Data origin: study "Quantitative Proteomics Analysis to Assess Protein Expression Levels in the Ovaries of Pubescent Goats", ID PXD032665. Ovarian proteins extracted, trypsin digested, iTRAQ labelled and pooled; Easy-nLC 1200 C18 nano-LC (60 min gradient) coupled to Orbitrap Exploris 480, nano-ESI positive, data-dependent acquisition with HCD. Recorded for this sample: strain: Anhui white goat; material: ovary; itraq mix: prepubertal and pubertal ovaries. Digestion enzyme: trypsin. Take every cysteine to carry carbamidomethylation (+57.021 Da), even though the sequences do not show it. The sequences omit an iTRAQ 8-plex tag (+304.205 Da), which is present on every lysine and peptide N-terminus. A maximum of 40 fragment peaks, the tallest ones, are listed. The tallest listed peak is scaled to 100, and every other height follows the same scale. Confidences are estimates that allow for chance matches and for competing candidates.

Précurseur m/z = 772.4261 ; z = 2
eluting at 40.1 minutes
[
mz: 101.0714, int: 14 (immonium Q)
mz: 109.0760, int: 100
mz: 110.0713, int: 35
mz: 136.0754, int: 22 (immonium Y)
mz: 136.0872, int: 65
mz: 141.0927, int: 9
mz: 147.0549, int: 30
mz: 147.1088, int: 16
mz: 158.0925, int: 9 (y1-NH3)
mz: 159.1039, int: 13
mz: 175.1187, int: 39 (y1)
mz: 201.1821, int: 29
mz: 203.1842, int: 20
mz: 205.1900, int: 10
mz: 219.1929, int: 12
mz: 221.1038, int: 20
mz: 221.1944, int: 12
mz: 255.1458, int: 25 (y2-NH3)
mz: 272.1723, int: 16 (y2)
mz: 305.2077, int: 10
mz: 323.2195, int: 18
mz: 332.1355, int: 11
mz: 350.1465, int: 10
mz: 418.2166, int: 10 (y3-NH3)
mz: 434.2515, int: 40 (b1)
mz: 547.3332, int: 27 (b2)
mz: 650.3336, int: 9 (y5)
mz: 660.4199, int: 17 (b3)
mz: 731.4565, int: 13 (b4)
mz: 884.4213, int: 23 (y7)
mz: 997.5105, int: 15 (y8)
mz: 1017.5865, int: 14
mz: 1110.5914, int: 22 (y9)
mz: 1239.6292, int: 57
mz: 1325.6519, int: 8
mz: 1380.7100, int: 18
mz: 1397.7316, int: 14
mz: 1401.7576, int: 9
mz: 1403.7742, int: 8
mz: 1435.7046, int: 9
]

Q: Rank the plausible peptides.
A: ELIAYSQYPR
Est. probability: 99%
Alternatives: none

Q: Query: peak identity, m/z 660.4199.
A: That peak, m/z 660.4199, is b3: the first 3 residues (ELI), charge 1+.

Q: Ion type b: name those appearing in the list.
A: b1, b2, b3 and b4.

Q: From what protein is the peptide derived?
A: Iduronate 2-sulfatase (IDS, A0A452E856), residues 463 to 472 (shared; other genes: 1).

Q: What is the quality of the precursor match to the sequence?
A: The calculated value is m/z 772.4247, and the resulting error is +1.8 ppm.